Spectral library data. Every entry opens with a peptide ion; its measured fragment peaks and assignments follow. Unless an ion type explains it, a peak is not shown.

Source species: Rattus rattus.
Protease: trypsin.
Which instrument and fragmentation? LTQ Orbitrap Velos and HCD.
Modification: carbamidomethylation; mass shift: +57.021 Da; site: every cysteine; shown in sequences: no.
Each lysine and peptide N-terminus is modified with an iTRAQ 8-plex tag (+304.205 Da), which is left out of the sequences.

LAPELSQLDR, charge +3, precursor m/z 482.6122
101.071:626 immonium Q
112.087:362 immonium R-NH3
157.108:210 y1-H2O
158.092:931 y1-NH3
169.097:324 internal-AP
175.119:5645 y1
198.087:259 internal-SQ-H2O
199.108:3022 internal-PE-CO
201.124:248 internal-LS
216.098:1917 internal-SQ
227.102:2954 internal-PE
229.118:288 internal-LD
273.119:1052 y2-NH3
290.146:811 y2
305.209:1685 whole tag
311.171:489 internal-LSQ-H2O
329.181:521 internal-LSQ
340.187:275 internal-PEL
386.203:794 y3-NH3
390.299:1542 a1
403.230:1182 y3
418.294:10000 b1
461.335:845 a2
489.331:5547 b2
513.277:233 y4-H2O
514.262:698 y4-NH3
531.288:905 y4
600.311:310 y5-H2O
601.295:227 y5-NH3
618.321:3706 y5
687.430:481 a4
713.392:362 y6-H2O
714.383:205 y6-NH3
715.426:1069 b4
731.405:2573 y6
842.436:886 y7-H2O
860.447:1403 y7
957.502:495 y8
Est. probability: 99%

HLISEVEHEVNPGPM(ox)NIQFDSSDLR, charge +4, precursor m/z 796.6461
110.071:3923 immonium H
175.119:1962 y1
245.095:1346 internal-PM(ox)
267.109:1272 internal-EH
271.179:674 y2-NH3
278.180:677 b2++
288.203:10000 y2
359.139:1276 internal-PM(ox)N
399.171:1838 internal-PGPM(ox)
414.275:973 a1
442.268:2810 b1
442.759:1146 b5++
480.217:1121 internal-HEVN
492.298:562 b6++
555.356:1409 b2
556.812:662 b7++
557.311:666 b7++ iso1
577.296:3809 y5
625.345:3193 b8++
668.440:1332 b3
689.868:4844 b9++
690.368:5229 b9++ iso1
692.321:1707 y6
739.406:2400 b10++
739.896:1670 b10++ iso1
787.916:1232 b11-NH3++
839.386:3708 y7
873.458:977 b13++
873.957:1277 b13++ iso1
884.514:1032 b5
949.441:1270 y8-H2O
950.431:1587 y8-NH3
951.422:953 y8-NH3 iso1
967.450:5903 y8
983.582:1154 b6
984.598:770 b6 iso1
1043.532:934 b16-H2O++
1080.529:1240 y9
1112.627:2913 b7
1194.574:1362 y10
Est. probability: 99%

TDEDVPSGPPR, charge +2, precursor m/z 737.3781
112.087:2113 immonium R-NH3
158.092:3027 y1-NH3
175.119:6215 y1
224.103:3975 internal-PSG-H2O
242.113:3066 internal-PSG
252.136:1263 internal-GPP
255.145:10000 y2-NH3
272.171:1277 y2
339.167:1744 internal-PSGP
352.198:9834 y3-NH3
360.102:1831 internal-DED
369.224:1872 y3
406.257:1028 b1
409.221:2487 y4-NH3
426.244:2432 y4
503.272:1171 b2-H2O
521.285:2502 b2
593.302:1519 y6-NH3
610.332:2675 y6
709.401:4303 y7
765.351:3942 b4
Est. probability: 99%